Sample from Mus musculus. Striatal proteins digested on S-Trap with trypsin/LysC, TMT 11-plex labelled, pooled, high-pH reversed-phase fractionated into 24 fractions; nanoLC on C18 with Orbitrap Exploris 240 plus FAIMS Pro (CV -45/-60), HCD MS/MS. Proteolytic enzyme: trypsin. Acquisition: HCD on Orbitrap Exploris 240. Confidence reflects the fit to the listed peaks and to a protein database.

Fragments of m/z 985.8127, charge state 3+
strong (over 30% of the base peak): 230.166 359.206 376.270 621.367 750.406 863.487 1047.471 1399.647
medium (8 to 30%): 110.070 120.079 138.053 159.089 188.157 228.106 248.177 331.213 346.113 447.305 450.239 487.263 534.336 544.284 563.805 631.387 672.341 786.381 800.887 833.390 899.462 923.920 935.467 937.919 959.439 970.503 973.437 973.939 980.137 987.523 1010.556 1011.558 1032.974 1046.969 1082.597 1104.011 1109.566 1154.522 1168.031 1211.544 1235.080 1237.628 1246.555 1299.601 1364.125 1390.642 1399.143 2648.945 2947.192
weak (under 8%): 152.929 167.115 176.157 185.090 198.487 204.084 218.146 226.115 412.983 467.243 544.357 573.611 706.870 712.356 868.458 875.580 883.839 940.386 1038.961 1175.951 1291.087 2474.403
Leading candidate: [+229.1629]-EQGQNLARQWC[+57.0215]NC[+57.0215]AFLESSAK[+229.1629] - almost certain, 99%
Chemical formula: C120[13C]8H201N35[15N]2O39S2; Precursor mass error: -12.5 ppm; Matched intensity: 61%; Backbone bonds with an ion: 17 of 20; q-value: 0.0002; Measured neutral mass: 2954.416 Da; Residues the ladder does not order: Q9-C11, N12-C13
Fragment assignments:
m/z 120.079: imm F
m/z 159.089: imm W
m/z 230.166: whole tag
m/z 331.213: a(1)
m/z 346.113: int(NC[+57.0215]A)
m/z 359.206: b(1)
m/z 376.270: y(1)
m/z 447.305: y(2)
m/z 487.263: b(2)
m/z 534.336: y(3)
m/z 544.284: b(3)
m/z 563.805: b(8)++
m/z 621.367: y(4)
m/z 672.341: b(4)
m/z 712.356: b(10)-NH3++
m/z 750.406: y(5)
m/z 786.381: b(5)
m/z 800.887: b(11)++
m/z 863.487: y(6)
m/z 899.462: b(6)
m/z 937.919: b(13)++
m/z 970.503: b(7)
m/z 973.437: b(14)++
m/z 973.939: b(14)++ M+1
m/z 980.137: prec-NH3+++
m/z 1010.556: y(7)
m/z 1011.558: y(7) M+1
m/z 1046.969: b(15)++
m/z 1047.471: b(15)++ M+1
m/z 1109.566: b(8)-NH3
m/z 1168.031: b(17)++
m/z 1211.544: b(18)++
m/z 1235.080: y(19)++
m/z 1237.628: b(9)-NH3
m/z 1246.555: b(19)-NH3++